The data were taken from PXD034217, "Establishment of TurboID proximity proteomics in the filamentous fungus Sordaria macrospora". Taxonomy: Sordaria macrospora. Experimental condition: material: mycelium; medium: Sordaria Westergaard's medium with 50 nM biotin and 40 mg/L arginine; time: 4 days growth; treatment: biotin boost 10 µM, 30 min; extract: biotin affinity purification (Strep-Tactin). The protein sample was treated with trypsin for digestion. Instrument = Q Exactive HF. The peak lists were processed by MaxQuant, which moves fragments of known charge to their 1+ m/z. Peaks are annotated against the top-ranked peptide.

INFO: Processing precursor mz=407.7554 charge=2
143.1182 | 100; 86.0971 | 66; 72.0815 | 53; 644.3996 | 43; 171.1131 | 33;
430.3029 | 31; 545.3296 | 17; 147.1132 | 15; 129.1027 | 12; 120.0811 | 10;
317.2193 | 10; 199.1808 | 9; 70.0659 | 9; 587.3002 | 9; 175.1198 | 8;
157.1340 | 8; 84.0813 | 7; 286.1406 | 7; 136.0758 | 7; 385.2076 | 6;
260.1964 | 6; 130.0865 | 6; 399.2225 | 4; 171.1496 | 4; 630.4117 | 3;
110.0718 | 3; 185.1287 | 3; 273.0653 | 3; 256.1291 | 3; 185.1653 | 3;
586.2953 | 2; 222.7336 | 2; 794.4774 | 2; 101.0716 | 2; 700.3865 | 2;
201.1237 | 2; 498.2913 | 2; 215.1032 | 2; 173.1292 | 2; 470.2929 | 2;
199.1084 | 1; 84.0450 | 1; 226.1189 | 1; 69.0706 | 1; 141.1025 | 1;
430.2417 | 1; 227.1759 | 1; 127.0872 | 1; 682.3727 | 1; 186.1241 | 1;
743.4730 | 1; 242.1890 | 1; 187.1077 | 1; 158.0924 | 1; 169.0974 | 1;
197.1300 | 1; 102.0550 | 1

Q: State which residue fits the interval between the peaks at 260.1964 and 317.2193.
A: Spacing 57.0229 -> glycine (G), residue mass 57.0215.

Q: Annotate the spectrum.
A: [(72.0815, "immonium V"), (84.0813, "immonium K-NH3"), (86.0971, "immonium L/I"), (129.1027, "y1-H2O"), (130.0865, "y1-NH3"), (143.1182, "a2"), (147.1132, "y1"), (171.1131, "b2"), (187.1077, "internal VD-CO"), (215.1032, "internal VD"), (242.1890, "a3"), (260.1964, "y2"), (286.1406, "internal DLG"), (317.2193, "y3"), (385.2076, "b4"), (399.2225, "internal DLGL"), (430.3029, "y4"), (498.2913, "b5"), (545.3296, "y5"), (644.3996, "y6"), (743.4730, "y7")]

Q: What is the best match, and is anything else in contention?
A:
#1 AVVDLGLK, probability 0.99

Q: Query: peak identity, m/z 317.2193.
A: m/z 317.2193 is due to y3, that is, the last 3 residues (GLK), charge 1+.